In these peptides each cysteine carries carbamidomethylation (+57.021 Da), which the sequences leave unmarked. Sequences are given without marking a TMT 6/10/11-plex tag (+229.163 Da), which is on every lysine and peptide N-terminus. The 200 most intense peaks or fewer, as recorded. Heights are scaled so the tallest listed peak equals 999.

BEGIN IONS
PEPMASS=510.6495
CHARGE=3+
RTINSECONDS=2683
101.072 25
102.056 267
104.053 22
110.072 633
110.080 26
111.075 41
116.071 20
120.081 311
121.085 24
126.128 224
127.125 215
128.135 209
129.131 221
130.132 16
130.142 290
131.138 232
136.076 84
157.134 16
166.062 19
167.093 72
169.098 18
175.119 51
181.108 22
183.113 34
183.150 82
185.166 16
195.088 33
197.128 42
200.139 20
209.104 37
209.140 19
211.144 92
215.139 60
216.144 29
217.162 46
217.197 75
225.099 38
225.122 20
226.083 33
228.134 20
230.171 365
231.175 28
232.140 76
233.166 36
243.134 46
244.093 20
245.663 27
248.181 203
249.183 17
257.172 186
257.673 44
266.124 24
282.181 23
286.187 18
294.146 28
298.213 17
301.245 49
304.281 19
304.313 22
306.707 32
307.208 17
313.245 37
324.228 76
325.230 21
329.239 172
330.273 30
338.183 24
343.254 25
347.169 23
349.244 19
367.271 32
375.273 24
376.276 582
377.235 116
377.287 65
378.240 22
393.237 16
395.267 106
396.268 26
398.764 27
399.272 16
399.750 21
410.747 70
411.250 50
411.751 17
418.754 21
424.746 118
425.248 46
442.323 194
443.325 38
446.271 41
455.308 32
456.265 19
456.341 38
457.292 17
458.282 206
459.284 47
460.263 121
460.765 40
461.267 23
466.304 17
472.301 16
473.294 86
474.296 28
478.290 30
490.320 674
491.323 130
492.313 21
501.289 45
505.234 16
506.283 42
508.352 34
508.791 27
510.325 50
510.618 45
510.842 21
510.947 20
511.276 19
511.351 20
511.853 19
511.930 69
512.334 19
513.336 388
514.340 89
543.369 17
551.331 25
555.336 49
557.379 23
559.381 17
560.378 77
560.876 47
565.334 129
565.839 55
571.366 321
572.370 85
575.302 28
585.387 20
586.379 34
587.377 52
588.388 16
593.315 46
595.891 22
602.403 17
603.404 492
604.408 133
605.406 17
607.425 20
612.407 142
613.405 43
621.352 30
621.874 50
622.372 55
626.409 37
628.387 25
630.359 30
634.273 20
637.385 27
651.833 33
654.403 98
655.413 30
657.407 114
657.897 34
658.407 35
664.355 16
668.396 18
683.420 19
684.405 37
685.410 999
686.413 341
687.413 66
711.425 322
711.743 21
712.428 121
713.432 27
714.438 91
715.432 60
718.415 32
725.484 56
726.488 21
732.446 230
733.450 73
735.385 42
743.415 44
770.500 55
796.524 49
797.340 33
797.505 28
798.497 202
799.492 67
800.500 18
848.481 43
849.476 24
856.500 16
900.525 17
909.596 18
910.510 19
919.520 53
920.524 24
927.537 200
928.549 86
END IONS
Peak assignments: 376.276: y1; 490.320: y2; 245.663: y2 2+; 603.404: y3; 732.446: y4; 329.239: b1; 442.323: b2; 571.366: b3; 685.410: b4; 798.497: b5; 927.537: b6; 473.294: y2-NH3; 586.379: y3-NH3; 714.438: y4-H2O; 910.510: b6-NH3; 301.245: a1; 543.369: a3; 770.500: a5; 102.056: imm(E); 230.171: cleaved tag; 126.128: reporter; 127.125: reporter; 128.135: reporter; 129.131: reporter; 130.132: reporter; 130.142: reporter; 131.138: reporter; 231.175: cleaved tag isotope; 443.325: b2 isotope; 474.296: y2-NH3 isotope; 491.323: y2 isotope; 572.370: b3 isotope; 604.408: y3 isotope; 605.406: y3 2nd isotope; 686.413: b4 isotope; 687.413: b4 2nd isotope; 733.450: y4 isotope; 928.549: b6 isotope
Assignment: VLENIELNK
Reliability: high
Could also be: none
Mods: only the fixed ones; Share of listed intensity explained: 48%; Backbone bonds with an ion: 8 of 8; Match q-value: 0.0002; Residues the ladder does not order: none
Probable second peptide in the scan: VEPVGHAPLLALVHK (4+, m/z 510.32): 458.282: b2; 513.336: y2; 555.336: b3; 612.407: y3; 654.403: b4; 711.425: b5; 725.484: y4; 796.524: y5; 848.481: b6; 919.520: b7

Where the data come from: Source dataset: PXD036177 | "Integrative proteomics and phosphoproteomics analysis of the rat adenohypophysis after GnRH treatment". The biological material was derived from Rattus norvegicus. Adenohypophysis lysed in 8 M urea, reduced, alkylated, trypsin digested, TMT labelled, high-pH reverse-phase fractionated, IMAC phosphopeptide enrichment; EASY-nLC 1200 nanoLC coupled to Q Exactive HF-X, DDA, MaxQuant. The sample: material: adenohypophysis; multiplexed conditions: negative control and GnRH (gonadorelin) treated. enzyme=trypsin. MS2 fragmentation method: HCD.